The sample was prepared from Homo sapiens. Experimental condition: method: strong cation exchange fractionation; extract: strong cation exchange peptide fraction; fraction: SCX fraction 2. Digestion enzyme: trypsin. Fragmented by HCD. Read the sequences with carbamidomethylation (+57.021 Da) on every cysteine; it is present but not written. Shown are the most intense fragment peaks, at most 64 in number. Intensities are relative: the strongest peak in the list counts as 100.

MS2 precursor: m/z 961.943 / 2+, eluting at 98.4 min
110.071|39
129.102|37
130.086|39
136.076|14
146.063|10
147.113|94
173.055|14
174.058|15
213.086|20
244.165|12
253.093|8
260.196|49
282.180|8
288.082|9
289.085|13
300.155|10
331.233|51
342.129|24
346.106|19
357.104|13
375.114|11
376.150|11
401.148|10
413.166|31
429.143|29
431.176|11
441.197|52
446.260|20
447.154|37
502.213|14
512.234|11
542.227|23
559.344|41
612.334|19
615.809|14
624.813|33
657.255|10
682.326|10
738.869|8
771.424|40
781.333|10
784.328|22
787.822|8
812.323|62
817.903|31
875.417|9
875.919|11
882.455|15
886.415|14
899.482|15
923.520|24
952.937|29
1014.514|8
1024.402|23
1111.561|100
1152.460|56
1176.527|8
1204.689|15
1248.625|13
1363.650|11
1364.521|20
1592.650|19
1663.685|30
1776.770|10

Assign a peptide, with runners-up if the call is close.
[Carbamyl]-MNGTLDHPDQPDLDAIK, 0.90

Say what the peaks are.
110.07 imm(H), 129.10 y1-H2O, 130.09 y1-NH3, 147.11 y1, 213.09 internal PD, 253.09 internal DH, 260.20 y2, 300.16 internal LDA, 331.23 y3, 441.20 internal PDLD, 446.26 y4, 512.23 internal PDLDA, 559.34 y5, 615.81 y11-H2O²⁺, 624.81 y11²⁺, 682.33 y12²⁺, 738.87 y13²⁺, 771.42 y7, 787.82 b14-H2O²⁺, 817.90 y15²⁺, 882.46 y8-NH3, 899.48 y8, 952.94 precursor-H2O²⁺, 1014.51 y9, 1111.56 y10, 1248.63 y11, 1363.65 y12, 1592.65 b14, 1663.69 b15, 1776.77 b16